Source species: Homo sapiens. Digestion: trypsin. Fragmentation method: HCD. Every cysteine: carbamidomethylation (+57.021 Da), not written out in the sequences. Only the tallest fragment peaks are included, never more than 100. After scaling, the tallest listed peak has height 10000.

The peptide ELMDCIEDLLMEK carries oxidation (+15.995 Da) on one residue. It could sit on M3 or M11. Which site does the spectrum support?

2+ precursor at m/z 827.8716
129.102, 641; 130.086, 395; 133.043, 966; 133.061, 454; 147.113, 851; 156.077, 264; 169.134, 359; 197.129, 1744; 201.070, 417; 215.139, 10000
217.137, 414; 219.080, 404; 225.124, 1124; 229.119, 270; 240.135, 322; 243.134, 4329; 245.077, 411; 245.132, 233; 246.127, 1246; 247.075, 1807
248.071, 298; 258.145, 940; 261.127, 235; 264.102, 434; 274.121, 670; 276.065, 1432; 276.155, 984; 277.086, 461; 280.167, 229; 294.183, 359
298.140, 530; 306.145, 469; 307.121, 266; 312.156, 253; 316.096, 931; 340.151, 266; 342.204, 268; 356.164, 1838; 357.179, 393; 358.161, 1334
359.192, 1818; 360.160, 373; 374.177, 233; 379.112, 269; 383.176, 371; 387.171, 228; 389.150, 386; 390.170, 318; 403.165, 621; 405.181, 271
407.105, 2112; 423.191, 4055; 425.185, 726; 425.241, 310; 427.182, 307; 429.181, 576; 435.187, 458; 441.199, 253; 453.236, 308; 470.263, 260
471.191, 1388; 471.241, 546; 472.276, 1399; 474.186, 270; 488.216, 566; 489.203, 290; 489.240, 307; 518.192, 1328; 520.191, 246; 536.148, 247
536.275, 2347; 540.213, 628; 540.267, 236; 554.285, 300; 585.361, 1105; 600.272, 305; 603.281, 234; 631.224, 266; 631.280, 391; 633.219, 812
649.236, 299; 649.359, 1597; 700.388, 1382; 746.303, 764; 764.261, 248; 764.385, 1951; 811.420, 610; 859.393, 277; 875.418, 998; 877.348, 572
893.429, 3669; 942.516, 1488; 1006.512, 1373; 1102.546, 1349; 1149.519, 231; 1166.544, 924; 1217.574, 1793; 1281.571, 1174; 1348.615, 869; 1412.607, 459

Ion(s) y3 at 423.191, y4 at 536.275 and y7 at 893.429: match for M11, no match for M3. Modification site M11, peptide ELMDCIEDLLM(ox)EK.

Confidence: very strong, 99%
Marked peaks: 147.113 y1, 276.155 y2, 423.191 y3, 536.275 y4, 649.359 y5, 764.385 y6, 893.429 y7, 1006.512 y8, 1166.544 y9, 1281.571 y10, 1412.607 y11, 243.134 b2, 374.177 b3, 489.203 b4, 649.236 b5, 129.102 y1-H2O, 130.086 y1-NH3, 258.145 y2-H2O, 359.192 y3-CH4SO, 405.181 y3-H2O, 472.276 y4-CH4SO, 585.361 y5-CH4SO, 700.388 y6-CH4SO, 875.418 y7-H2O, 942.516 y8-CH4SO, 1102.546 y9-CH4SO, 1149.519 y9-NH3, 1217.574 y10-CH4SO, 1348.615 y11-CH4SO, 225.124 b2-H2O, 356.164 b3-H2O, 471.191 b4-H2O, 631.224 b5-H2O, 215.139 a2, 217.137 internal LM-CO, 219.080 internal MD-CO, 229.119 internal DL, 245.077 internal ED, 245.132 internal LM, 246.127 internal CI-CO, 247.075 internal MD, 248.071 internal DC-CO, 261.127 internal LM(ox), 274.121 internal CI, 276.065 internal DC, 277.086 internal M(ox)E, 340.151 internal IED-H2O, 342.204 internal DLL, 358.161 internal IED, 360.160 internal LMD, 389.150 internal DCI, 390.170 internal LM(ox)E, 403.165 internal CIE, 407.105 internal MDC, 489.240 internal DLLM(ox), 518.192 internal DCIE, 520.191 internal LMDC, 133.043 imm. C(cam)